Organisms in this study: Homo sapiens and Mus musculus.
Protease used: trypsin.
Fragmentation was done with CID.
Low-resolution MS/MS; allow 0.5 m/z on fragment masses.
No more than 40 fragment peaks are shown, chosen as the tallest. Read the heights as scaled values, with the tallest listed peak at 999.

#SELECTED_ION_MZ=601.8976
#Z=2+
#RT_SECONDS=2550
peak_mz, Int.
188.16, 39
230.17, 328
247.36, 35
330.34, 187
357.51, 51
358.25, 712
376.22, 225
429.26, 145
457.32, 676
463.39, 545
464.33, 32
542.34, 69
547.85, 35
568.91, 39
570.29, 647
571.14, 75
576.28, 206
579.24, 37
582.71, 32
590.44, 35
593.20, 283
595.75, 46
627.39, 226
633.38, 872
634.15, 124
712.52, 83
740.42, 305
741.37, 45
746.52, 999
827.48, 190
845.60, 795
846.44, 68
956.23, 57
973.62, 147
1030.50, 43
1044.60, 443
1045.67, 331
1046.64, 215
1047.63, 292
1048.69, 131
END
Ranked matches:
  (tmt)-QVLGLSK(tmt), probability 99%
Precursor error: +0.5 ppm | Share of listed intensity explained: 75% | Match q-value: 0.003 | Observed mass: 1201.781 Da
Assignments:
m/z 746.52: y5
m/z 633.38: y4
m/z 845.60: y6
m/z 358.25: b1
m/z 457.32: b2
m/z 570.29: b3
m/z 463.39: y2
m/z 740.42: b5
m/z 593.20: precursor-H2O^2+
m/z 627.39: b4
m/z 376.22: y1
m/z 576.28: y3
m/z 827.48: b6
m/z 330.34: a1
m/z 429.26: a2
m/z 712.52: a5
m/z 571.14: b3 13C
m/z 542.34: a3
m/z 846.44: y6 13C
m/z 741.37: b5 13C
m/z 464.33: y2 13C